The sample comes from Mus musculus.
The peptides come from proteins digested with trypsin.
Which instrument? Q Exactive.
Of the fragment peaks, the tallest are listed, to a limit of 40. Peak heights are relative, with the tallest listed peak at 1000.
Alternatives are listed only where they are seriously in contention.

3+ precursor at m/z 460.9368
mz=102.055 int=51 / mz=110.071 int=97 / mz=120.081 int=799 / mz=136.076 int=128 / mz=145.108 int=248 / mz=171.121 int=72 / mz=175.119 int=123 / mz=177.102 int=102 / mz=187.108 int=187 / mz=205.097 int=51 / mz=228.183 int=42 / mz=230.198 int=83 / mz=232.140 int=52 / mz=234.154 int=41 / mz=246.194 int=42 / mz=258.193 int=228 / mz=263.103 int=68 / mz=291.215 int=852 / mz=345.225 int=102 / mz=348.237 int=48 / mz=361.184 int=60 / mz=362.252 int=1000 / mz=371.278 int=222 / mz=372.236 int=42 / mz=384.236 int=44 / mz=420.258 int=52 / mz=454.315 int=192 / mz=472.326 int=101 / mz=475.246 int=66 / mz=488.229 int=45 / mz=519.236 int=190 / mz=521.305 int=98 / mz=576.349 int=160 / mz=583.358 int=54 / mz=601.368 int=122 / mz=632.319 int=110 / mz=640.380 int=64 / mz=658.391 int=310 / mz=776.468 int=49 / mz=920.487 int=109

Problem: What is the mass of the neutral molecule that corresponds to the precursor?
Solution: The calculation (m/z − 1.00728) × 3 returns 1379.789 Da.

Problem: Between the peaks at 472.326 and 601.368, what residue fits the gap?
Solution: Gap 129.042: glutamate (E), residue mass 129.043.

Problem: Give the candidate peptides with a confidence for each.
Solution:
- [+144.1021]-IITEGFDVAK[+144.1021] (prob. 0.99)

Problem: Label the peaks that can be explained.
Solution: 291.215: y1 | 362.252: y2 | 576.349: y4 | 258.193: b1 | 371.278: b2 | 472.326: b3 | 601.368: b4 | 658.391: b5 | 920.487: b7 | 345.225: y2-NH3 | 454.315: b3-H2O | 583.358: b4-H2O | 640.380: b5-H2O | 230.198: a1 | 177.102: int GF-CO | 205.097: int GF | 263.103: int FD | 102.055: E immonium | 120.081: F immonium | 145.108: intact tag

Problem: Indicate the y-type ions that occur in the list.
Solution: y1, y2 and y4.

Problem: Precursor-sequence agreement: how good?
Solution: The expected m/z is 460.9374, making the error -1.3 ppm.

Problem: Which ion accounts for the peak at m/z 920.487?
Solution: m/z 920.487 is b7: the first 7 residues (IITEGFD), charge 1+.